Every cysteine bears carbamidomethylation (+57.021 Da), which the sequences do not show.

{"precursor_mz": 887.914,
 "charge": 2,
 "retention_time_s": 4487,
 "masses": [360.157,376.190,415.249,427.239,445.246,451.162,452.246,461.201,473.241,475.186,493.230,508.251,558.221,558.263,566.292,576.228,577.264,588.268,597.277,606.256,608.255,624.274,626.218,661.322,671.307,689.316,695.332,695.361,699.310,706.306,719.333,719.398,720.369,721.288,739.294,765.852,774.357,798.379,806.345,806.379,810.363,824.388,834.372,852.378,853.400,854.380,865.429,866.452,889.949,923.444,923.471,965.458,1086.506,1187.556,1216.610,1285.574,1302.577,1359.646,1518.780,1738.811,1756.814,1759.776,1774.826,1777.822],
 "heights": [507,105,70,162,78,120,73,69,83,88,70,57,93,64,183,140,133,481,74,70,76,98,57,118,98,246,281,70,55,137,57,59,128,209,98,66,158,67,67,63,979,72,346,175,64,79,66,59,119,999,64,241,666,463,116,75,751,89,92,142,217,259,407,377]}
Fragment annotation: 452.246: y4, 566.292: y5 +N, 695.332: y6 +E, 810.363: y7 +D, 923.444: y8 +I, 1086.506: y9 +Y, 1187.556: y10 +T, 1302.577: y11 +D, 360.157: b3 +LDM, 473.241: b4 +L, 588.268: b5 +D, 689.316: b6 +T, 852.378: b7 +Y, 965.458: b8 +I, 671.307: b6-18, 834.372: b7-18, 445.246: a4, 661.322: a6, 824.388: a7, 461.201: internal MLDT, 475.186: internal DMLD, 493.230: internal LDTY
Peptide: LDMLDTYIDENAYAK [0.99]
Modifications: none
Chemical formula: C78H119N17O28S
Explained intensity: 60%
Cleavages seen: 9 of 14
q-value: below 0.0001
Order not fixed by the main ion series: L1-M3, A12-K15

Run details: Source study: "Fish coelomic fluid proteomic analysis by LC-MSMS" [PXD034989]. Proteolytic enzyme: trypsin. For these measurements the instrument was timsTOF Pro.